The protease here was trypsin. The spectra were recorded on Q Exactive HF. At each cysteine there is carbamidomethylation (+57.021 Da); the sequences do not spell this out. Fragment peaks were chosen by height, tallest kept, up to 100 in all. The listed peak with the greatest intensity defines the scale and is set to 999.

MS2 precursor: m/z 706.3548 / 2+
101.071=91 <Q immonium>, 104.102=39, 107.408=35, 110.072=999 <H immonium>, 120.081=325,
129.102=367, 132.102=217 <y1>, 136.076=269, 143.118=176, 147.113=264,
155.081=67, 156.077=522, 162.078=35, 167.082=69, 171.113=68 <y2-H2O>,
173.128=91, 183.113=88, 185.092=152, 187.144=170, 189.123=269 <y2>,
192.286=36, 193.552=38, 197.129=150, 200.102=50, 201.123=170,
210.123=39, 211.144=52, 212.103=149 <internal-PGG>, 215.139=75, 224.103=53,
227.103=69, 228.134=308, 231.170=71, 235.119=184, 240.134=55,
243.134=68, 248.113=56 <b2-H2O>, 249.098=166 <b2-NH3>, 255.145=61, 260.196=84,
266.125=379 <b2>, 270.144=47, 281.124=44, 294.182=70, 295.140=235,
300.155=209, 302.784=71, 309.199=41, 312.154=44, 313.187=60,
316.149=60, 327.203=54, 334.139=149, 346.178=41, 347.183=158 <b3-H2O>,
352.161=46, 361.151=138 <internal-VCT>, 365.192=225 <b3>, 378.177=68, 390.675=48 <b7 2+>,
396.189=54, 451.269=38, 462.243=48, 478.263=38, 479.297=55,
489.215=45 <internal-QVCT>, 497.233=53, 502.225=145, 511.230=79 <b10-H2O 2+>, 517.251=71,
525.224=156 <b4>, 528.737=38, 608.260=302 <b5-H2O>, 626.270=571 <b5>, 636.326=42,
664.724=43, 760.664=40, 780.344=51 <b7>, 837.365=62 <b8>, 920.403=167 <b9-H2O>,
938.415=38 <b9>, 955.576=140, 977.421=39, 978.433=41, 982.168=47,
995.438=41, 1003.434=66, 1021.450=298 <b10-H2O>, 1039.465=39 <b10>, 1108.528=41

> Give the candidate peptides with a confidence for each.
HQVCTPGGTTIAGL
Assignment confidence: 0.99
Not ruled out: n/a

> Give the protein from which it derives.
Pyrroline-5-carboxylate reductase (PRO3, P32263), residues 242 to 255.

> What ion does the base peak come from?
That's H immonium at m/z 110.072, in other words the immonium ion of histidine.

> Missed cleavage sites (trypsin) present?
No, none.